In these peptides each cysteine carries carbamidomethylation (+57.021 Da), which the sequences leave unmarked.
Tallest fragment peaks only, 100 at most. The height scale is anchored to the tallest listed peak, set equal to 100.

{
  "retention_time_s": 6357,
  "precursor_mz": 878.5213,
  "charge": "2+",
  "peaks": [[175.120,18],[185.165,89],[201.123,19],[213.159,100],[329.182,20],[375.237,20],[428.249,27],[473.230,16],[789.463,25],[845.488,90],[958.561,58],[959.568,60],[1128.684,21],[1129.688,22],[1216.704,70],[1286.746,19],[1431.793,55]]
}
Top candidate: IVISGASGLIGSALAASLR
Conf.: 0.90
Elemental formula: C77H138N22O24
Precursor mass error: +1.5 ppm
Explained intensity: 57%
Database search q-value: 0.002
Assignments:
175.12	y1
375.24	y3
845.49	y9
1128.68	y12
1286.75	y14
213.16	b2
185.17	a2
201.12	internal-IS
329.18	internal-ISGA
1129.69	y12+i

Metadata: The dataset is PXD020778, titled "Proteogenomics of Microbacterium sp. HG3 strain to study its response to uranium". The origin of the sample is Microbacterium sp. Conditions of this sample: strain: HG3. For digestion, trypsin was used. The measurements were made on Q Exactive HF.